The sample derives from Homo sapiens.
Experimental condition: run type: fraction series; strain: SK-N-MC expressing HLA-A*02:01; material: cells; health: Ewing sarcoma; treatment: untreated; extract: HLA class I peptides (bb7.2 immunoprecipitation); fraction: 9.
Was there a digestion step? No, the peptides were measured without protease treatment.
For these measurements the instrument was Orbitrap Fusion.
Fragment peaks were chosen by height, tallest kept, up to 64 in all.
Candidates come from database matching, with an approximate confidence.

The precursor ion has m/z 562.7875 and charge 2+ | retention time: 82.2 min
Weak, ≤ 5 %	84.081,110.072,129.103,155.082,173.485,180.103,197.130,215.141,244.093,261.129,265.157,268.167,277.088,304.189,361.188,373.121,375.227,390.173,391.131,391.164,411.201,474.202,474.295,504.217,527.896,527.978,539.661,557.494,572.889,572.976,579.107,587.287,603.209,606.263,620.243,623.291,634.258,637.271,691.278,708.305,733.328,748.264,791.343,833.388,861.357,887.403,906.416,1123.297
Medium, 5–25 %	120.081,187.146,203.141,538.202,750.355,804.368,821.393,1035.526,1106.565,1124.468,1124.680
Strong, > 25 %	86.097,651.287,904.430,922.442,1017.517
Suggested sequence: IM[+15.9949]ENFVATLA 0.99
Theoretical neutral mass: 1123.5583 Da
Cleavages seen: 8 of 9
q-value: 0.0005
Protein: Protein arginine N-methyltransferase 1 (PRMT1, Q99873)
Protein positions: 10-19
Protein's organism: Homo sapiens
Precursor neutral mass: 1123.560 Da
Order not fixed by the main ion series: I1-M2
Marked peaks: imm L/I = 86.097; imm F = 120.081; TL-CO internal = 187.146; b2-CH4SO = 197.130; y2 = 203.141; TL internal = 215.141; EN internal = 244.093; b2 = 261.129; M[+15.9949]E internal = 277.088; y3 = 304.189; NFV internal = 361.188; M[+15.9949]EN-H2O internal = 373.121; y4 = 375.227; b3 = 390.173; M[+15.9949]EN internal = 391.131; ENF internal = 391.164; y5 = 474.295; b4 = 504.217; M[+15.9949]ENF internal = 538.202; b5-CH4SO = 587.287; a5 = 623.291; b5-NH3 = 634.258; b5 = 651.287; b6-NH3 = 733.328; b6 = 750.355; b7-NH3 = 804.368; b7 = 821.393; b8-H2O = 904.430; b8 = 922.442; b9-H2O = 1017.517; b9 = 1035.526